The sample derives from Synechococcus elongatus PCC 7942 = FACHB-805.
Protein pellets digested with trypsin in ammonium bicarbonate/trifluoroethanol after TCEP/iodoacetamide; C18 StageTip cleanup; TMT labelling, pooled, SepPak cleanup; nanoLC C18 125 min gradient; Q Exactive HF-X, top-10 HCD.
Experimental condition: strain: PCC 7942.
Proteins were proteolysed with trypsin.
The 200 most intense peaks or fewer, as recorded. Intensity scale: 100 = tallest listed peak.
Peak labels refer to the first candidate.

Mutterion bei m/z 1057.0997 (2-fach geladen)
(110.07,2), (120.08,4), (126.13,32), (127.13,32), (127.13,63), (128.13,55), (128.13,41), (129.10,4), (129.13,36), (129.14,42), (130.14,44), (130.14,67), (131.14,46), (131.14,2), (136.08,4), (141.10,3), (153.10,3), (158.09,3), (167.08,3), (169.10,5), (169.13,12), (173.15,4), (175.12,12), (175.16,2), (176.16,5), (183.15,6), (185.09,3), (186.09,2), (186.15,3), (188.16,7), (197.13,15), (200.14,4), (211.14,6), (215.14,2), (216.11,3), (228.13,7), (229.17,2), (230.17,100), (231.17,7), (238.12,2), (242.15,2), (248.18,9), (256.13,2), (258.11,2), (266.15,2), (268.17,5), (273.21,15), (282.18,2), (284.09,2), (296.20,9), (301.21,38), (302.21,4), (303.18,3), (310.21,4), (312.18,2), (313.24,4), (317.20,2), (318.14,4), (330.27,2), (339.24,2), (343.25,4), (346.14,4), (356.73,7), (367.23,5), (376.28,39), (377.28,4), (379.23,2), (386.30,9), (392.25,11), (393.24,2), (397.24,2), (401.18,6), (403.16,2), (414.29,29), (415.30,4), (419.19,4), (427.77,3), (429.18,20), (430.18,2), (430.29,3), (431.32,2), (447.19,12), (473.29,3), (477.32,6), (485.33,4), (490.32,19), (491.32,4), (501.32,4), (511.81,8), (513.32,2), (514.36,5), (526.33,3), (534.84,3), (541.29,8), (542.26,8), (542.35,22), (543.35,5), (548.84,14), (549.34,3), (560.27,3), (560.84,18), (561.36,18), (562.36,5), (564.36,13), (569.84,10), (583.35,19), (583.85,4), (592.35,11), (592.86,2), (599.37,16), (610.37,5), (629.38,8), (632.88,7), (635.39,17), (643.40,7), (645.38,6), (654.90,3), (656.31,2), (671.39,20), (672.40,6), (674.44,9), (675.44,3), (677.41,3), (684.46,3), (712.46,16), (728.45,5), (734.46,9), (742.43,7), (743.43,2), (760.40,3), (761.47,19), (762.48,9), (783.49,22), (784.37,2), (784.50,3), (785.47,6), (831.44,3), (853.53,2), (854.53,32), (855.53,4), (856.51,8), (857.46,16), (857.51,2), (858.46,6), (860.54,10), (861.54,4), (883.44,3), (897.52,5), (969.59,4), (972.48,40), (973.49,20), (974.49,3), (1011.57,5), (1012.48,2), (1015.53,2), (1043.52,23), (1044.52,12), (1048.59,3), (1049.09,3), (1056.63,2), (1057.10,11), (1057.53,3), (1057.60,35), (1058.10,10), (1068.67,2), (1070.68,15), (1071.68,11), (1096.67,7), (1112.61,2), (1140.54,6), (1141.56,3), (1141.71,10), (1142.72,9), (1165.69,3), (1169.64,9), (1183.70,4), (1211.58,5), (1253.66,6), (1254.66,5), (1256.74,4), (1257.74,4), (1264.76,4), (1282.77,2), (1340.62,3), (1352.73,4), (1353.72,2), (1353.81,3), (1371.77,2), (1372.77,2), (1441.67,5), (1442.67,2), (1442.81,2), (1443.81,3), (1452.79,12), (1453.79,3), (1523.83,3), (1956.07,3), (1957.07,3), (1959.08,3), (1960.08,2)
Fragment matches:
126.13: reporter
127.13: reporter
127.13: reporter
128.13: reporter
128.13: reporter
129.13: reporter
129.14: reporter
130.14: reporter
130.14: reporter
131.14: reporter
131.14: reporter
230.17: tag ion
231.17: tag ion 13C
273.21: a1
282.18: internal API
301.21: b1
302.21: b1 13C
310.21: internal PIV
376.28: y1
377.28: y1 13C
386.30: a2
397.24: internal PIVS
414.29: b2
415.30: b2 13C
473.29: y2-NH3
490.32: y2
491.32: y2 13C
514.36: a3
542.35: b3
543.35: b3 13C
561.36: y3
562.36: y3 13C
643.40: a4
671.39: b4
672.40: b4 13C
674.44: y4
675.44: y4 13C
742.43: b5
761.47: y5
762.48: y5 13C
857.46: b6
858.46: b6 13C
860.54: y6
861.54: y6 13C
972.48: b7
973.49: b7 13C
974.49: b7 13C2
1015.53: a8
1043.52: b8
1044.52: b8 13C
1048.59: prec-NH3 2+
1049.09: prec-NH3 2+ 13C
1057.10: prec 2+
1070.68: y8
1071.68: y8 13C
1141.71: y9
1142.72: y9 13C
1253.66: b10
1254.66: b10 13C
1256.74: y10
1257.74: y10 13C
1352.73: b11
1353.72: b11 13C
1371.77: y11
1372.77: y11 13C
1442.81: y12
1443.81: y12 13C
First choice: [TMT6plex]-ALQEADDAPIVSLANK[TMT6plex]
Estimated confidence: 0.99
PTMs: a TMT 6/10/11-plex tag on the N-terminus and a TMT 6/10/11-plex tag on K16; Formula: C87[13C]8H159N21[15N]2O30; Calculated mass: 2112.1832 Da; Error: +0.8 ppm; Intensity explained: 59%; Bond coverage: 14 of 15; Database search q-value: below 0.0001; Measured neutral mass: 2112.185 Da